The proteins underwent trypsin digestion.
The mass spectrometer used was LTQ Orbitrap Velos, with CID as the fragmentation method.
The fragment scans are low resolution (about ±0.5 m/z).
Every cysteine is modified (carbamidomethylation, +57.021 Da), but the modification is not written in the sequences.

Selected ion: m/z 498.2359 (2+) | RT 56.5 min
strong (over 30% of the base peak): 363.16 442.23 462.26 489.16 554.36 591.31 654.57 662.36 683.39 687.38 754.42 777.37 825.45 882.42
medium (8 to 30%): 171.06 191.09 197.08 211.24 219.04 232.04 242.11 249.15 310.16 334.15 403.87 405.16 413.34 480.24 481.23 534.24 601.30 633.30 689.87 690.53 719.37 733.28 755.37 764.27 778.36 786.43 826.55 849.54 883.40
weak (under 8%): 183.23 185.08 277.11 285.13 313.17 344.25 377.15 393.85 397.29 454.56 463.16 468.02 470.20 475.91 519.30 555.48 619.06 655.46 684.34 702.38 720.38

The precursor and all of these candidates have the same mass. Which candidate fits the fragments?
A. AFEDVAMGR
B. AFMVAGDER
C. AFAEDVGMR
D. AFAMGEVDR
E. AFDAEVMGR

Best fit: E
b and y ions matched to peaks: 7 for A, 4 for B, 9 for C, 3 for D and 12 for E.

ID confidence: near certain
Marked peaks:
- y3, 363.16
- y4, 462.26
- y5, 591.31
- y6, 662.36
- y7, 777.37
- b2, 219.04
- b3, 334.15
- b4, 405.16
- b5, 534.24
- b6, 633.30
- b7, 764.27
- a2, 191.09
- a4, 377.15
- y2 or y4²⁺, 232.04
- p-H2O²⁺, 489.16
- y4 isotope, 463.16
- y7 isotope, 778.36